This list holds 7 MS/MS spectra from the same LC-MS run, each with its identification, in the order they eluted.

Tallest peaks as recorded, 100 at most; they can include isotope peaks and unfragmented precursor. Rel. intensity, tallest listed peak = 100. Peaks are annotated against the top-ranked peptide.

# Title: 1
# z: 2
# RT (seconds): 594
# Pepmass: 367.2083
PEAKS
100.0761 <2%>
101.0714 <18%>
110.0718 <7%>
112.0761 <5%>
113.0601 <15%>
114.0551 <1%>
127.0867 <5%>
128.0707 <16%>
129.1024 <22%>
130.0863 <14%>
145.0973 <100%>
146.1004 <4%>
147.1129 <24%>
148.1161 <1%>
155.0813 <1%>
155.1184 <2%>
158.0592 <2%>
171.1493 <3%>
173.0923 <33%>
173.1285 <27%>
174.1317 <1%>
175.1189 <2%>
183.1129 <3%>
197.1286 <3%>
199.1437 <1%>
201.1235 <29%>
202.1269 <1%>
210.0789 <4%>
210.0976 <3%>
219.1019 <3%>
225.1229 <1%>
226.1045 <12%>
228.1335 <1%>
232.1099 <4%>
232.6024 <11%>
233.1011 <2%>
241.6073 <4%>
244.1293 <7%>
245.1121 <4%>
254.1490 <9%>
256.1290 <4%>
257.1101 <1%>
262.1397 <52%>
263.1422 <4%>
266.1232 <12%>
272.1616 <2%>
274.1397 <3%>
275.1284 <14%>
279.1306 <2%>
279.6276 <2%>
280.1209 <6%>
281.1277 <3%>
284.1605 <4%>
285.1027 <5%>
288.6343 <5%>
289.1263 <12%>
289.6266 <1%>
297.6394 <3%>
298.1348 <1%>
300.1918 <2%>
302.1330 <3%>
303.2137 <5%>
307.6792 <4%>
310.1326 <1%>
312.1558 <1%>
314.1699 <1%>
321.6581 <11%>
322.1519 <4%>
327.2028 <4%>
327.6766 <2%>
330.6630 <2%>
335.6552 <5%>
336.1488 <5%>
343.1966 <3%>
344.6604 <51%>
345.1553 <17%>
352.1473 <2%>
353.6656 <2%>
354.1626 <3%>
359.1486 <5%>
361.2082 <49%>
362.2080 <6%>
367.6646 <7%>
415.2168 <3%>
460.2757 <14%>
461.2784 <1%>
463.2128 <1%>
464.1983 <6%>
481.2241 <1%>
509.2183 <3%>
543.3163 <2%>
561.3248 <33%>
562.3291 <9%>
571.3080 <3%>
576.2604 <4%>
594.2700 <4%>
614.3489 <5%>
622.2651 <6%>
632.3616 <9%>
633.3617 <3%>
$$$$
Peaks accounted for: {"129.1024": "y1-H2O+", "130.0863": "y1-NH3+", "145.0973": "a2+", "146.1004": "a2+ M+1", "147.1129": "y1+", "148.1161": "y1+ M+1", "155.0813": "b2-H2O+", "171.1493": "int. VV-CO", "173.0923": "b2+", "173.1285": "int. TV-CO", "174.1317": "int. TV-CO M+1", "183.1129": "int. TV-H2O", "199.1437": "int. VV", "201.1235": "int. TV", "202.1269": "int. TV M+1", "244.1293": "y2-H2O+", "245.1121": "y2-NH3+", "256.1290": "b3-H2O+", "262.1397": "y2+", "263.1422": "y2+ M+1", "272.1616": "y5-H2O++", "274.1397": "b3+", "300.1918": "int. TVV", "307.6792": "y6-H2O++", "314.1699": "int. VVD", "343.1966": "y3-H2O+", "361.2082": "y3+", "362.2080": "y3+ M+1", "415.2168": "int. TVVD", "460.2757": "y4+", "461.2784": "y4+ M+1", "543.3163": "y5-H2O+", "561.3248": "y5+", "562.3291": "y5+ M+1", "614.3489": "y6-H2O+", "632.3616": "y6+", "633.3617": "y6+ M+1"}
Likeliest peptide: TATVVDK
Estimated confidence: near certain
Calculated monoisotopic mass: 732.4018 Da | Cleavages seen: 6 of 6 | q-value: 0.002 | From protein: Allergen Asp f 7 (AFUA_4G06670, O42799)

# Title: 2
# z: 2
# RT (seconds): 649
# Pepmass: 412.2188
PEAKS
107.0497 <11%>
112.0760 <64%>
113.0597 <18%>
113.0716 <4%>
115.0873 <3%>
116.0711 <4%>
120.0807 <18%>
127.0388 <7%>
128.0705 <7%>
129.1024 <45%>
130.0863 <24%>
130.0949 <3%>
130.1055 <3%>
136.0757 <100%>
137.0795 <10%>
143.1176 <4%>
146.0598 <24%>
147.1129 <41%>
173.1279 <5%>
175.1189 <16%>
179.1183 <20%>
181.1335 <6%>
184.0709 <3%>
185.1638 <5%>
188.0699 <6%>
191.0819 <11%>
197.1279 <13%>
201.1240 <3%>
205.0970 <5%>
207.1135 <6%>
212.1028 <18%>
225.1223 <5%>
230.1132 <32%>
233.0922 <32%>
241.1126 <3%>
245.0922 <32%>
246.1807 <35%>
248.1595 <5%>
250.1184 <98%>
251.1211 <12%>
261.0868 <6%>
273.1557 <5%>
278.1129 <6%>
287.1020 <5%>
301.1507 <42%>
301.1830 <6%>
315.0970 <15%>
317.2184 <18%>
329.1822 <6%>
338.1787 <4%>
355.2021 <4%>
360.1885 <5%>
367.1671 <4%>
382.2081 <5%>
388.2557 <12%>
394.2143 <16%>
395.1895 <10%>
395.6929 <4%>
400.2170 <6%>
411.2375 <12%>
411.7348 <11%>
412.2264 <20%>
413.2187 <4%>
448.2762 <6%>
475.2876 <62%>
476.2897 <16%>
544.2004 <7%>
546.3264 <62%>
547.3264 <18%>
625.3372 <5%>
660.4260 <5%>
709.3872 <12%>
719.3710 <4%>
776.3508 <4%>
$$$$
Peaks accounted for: {"129.1024": "y1-H2O+", "130.0863": "y1-NH3+", "130.1055": "y1-H2O+ M+1", "136.0757": "Imm-Y", "137.0795": "Imm-Y M+1", "147.1129": "y1+", "212.1028": "int. ASA-H2O", "230.1132": "int. ASA", "246.1807": "y2+", "250.1184": "a2+", "251.1211": "a2+ M+1", "261.0868": "b2-NH3+", "278.1129": "b2+", "301.1507": "int. ASAA", "317.2184": "y3+", "329.1822": "int. SAAV", "388.2557": "y4+", "475.2876": "y5+", "476.2897": "y5+ M+1", "546.3264": "y6+", "547.3264": "y6+ M+1", "709.3872": "y7+"}
Likeliest peptide: NYASAAVK
Estimated confidence: near certain
Calculated monoisotopic mass: 822.4236 Da | Cleavages seen: 7 of 7 | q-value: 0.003 | From protein: Alpha-1,3-glucanase/mutanase, putative (AFUB_097510, B0YE16)

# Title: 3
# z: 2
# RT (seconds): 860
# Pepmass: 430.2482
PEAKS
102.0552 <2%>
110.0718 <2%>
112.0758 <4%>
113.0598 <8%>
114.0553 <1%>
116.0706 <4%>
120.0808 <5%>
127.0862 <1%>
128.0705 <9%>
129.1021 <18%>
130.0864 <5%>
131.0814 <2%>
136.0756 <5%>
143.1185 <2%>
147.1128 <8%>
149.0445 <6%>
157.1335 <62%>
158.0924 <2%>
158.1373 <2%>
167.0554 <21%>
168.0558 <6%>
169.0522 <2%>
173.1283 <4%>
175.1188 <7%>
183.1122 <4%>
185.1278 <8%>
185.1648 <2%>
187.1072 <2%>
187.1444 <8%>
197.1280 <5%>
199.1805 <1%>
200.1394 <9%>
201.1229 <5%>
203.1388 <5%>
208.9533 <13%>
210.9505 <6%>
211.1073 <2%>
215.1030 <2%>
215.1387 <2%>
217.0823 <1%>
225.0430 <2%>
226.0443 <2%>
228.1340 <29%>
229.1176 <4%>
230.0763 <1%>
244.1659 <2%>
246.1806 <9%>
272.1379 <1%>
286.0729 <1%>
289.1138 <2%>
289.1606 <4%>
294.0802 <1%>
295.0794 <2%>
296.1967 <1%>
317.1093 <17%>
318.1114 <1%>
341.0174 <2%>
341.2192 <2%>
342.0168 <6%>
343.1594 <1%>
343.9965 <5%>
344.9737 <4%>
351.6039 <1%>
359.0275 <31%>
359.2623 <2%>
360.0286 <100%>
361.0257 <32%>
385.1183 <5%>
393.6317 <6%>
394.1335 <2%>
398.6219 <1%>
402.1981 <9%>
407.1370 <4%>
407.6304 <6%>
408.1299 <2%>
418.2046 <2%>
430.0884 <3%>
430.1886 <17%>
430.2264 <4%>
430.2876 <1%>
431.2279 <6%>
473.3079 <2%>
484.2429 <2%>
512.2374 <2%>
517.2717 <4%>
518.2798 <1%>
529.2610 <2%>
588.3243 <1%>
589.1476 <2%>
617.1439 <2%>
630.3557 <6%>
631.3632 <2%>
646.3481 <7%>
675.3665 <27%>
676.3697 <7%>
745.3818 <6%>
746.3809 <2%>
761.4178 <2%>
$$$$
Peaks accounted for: {"129.1021": "y1-H2O+", "130.0864": "y1-NH3+", "147.1128": "y1+", "157.1335": "a2+", "158.1373": "a2+ M+1", "185.1278": "b2+", "244.1659": "a3+", "246.1806": "y2+", "317.1093": "int. SDN", "318.1114": "int. SDN M+1", "343.1594": "int. DNL", "359.2623": "y3+", "430.1886": "int. ISDN", "473.3079": "y4+", "675.3665": "y6+", "676.3697": "y6+ M+1"}
Likeliest peptide: AISDNLVK
Estimated confidence: very likely
Calculated monoisotopic mass: 858.4811 Da | Cleavages seen: 5 of 7 | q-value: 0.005

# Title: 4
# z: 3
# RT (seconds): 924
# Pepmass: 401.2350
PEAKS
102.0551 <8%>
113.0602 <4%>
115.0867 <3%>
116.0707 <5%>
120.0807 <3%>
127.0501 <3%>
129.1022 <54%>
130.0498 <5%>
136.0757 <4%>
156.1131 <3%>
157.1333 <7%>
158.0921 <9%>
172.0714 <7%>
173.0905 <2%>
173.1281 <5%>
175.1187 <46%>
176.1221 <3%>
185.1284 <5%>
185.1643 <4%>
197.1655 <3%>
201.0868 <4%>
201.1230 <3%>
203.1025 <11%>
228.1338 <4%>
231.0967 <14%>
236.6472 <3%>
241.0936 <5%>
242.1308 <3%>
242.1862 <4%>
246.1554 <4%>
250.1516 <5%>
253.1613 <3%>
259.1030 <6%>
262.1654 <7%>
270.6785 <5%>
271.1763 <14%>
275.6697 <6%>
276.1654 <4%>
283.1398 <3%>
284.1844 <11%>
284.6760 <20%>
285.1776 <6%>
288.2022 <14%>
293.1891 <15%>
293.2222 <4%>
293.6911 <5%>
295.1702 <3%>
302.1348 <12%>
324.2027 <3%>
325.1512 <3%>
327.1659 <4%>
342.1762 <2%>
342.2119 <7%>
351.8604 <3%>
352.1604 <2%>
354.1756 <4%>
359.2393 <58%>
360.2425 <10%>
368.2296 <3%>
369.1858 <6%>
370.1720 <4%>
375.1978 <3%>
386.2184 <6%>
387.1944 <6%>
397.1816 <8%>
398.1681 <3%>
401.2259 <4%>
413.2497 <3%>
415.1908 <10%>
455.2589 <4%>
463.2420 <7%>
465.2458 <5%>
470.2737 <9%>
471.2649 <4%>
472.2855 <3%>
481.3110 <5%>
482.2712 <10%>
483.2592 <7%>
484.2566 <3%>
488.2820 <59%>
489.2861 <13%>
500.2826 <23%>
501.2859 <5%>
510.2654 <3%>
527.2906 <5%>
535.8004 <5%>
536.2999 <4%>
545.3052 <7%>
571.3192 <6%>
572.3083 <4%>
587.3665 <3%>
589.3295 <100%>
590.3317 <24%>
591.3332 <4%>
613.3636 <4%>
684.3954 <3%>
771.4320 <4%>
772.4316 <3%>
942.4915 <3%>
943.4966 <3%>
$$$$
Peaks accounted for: {"102.0551": "Imm-E", "157.1333": "int. AI-CO", "158.0921": "y1-NH3+", "172.0714": "int. GN", "173.0905": "int. EA-CO", "173.1281": "int. SL-CO", "175.1187": "y1+", "176.1221": "y1+ M+1", "185.1284": "int. AI", "201.0868": "int. EA", "201.1230": "int. SL", "203.1025": "int. TE-CO", "231.0967": "int. TE", "241.0936": "int. GNS-H2O", "242.1308": "b5-NH3++", "242.1862": "b2+", "259.1030": "int. GNS", "271.1763": "y2-NH3+", "288.2022": "y2+", "295.1702": "y5++", "302.1348": "int. TEA", "342.2119": "y3-NH3+", "359.2393": "y3+", "360.2425": "y3+ M+1", "386.2184": "y7-H2O++", "413.2497": "b4+", "470.2737": "y4-H2O+", "472.2855": "a5+", "482.2712": "b5-H2O+", "483.2592": "b5-NH3+", "488.2820": "y4+", "489.2861": "y4+ M+1", "500.2826": "b5+", "501.2859": "b5+ M+1", "535.8004": "y10-H2O++", "536.2999": "y10-H2O++ M+1", "571.3192": "y5-H2O+", "572.3083": "y5-NH3+", "589.3295": "y5+", "590.3317": "y5+ M+1", "591.3332": "y5+ M+2", "613.3636": "b6+", "771.4320": "y7-H2O+", "772.4316": "y7-H2O+ M+1", "942.4915": "y9-H2O+", "943.4966": "y9-H2O+ M+1"}
Likeliest peptide: LKGNSLTEAIR
Estimated confidence: very likely
Calculated monoisotopic mass: 1200.6826 Da | Cleavages seen: 8 of 10 | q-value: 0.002 | From protein: Uncharacterized protein (AFUB_097500, B0YE15)

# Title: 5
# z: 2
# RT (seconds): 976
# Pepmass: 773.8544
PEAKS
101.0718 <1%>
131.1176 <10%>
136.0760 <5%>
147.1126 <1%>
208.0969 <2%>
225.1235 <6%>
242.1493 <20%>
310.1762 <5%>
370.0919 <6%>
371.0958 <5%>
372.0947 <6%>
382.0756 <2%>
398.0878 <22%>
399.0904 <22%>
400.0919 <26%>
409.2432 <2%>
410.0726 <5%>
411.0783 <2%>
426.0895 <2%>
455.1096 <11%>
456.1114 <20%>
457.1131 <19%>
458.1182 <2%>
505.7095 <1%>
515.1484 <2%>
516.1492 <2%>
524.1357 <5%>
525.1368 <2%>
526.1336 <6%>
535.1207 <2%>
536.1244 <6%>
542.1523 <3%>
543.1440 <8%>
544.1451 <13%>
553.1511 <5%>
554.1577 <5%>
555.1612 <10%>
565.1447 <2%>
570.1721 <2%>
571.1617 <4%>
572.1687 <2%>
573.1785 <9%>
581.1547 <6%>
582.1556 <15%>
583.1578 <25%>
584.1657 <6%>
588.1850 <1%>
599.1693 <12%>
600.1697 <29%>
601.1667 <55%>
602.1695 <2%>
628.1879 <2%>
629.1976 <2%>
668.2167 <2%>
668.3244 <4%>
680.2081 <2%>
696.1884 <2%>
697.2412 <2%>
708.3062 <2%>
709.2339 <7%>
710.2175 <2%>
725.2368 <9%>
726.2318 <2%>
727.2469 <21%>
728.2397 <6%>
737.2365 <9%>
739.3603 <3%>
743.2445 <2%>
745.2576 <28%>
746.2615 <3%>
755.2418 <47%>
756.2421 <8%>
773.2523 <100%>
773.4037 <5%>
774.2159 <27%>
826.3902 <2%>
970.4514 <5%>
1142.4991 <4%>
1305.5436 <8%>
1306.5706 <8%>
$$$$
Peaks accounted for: {"101.0718": "Imm-Q", "136.0760": "Imm-Y", "147.1126": "y1+", "225.1235": "b2-NH3+", "242.1493": "b2+", "310.1762": "y2+", "409.2432": "y3+", "668.3244": "y6+", "708.3062": "y14-H2O++", "739.3603": "y7+", "826.3902": "y8+", "970.4514": "y10+", "1142.4991": "y12+", "1305.5436": "y13+"}
Likeliest peptide: IQYGDGSSASGDVYK
Estimated confidence: very likely
Calculated monoisotopic mass: 1545.6947 Da | Cleavages seen: 9 of 14 | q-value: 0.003 | From protein: Aspergillopepsin-1 (pepA, P41748)

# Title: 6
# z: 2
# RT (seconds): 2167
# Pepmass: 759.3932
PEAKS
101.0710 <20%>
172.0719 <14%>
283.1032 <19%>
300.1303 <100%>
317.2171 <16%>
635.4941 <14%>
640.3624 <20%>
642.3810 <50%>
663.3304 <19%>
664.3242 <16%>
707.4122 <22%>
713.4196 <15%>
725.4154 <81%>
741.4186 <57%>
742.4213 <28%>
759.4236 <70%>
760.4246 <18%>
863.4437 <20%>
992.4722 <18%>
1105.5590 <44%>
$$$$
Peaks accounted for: {"101.0710": "Imm-Q", "172.0719": "b2+", "283.1032": "b3-NH3+", "300.1303": "b3+", "317.2171": "y3+", "663.3304": "y7+", "863.4437": "y9+", "992.4722": "y10+", "1105.5590": "y11+"}
Likeliest peptide: NGQILESISGSDAVK
Estimated confidence: near certain
Calculated monoisotopic mass: 1516.7733 Da | Cleavages seen: 7 of 14 | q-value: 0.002 | From protein: Thioredoxin, putative (AFUA_2G14960, Q4X024)

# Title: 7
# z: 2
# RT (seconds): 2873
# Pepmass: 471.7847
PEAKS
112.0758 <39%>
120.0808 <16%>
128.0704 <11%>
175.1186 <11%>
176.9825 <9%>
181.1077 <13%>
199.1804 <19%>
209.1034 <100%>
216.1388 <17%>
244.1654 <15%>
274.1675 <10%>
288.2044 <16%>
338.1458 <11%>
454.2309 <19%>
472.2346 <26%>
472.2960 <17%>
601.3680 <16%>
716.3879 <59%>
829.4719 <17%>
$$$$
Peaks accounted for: {"175.1186": "y1+", "199.1804": "a2+", "288.2044": "y2+", "601.3680": "y5+", "716.3879": "y6+", "829.4719": "y7+"}
Likeliest peptide: ILDALELR
Estimated confidence: very likely
Calculated monoisotopic mass: 941.5546 Da | Cleavages seen: 5 of 7 | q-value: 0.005 | From protein: Translation initiation factor RLI1 (AFUA_1G10310, Q4WT73)

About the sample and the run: Proteins were subjected to digestion with trypsin. The experiment used Q Exactive as its mass spectrometer.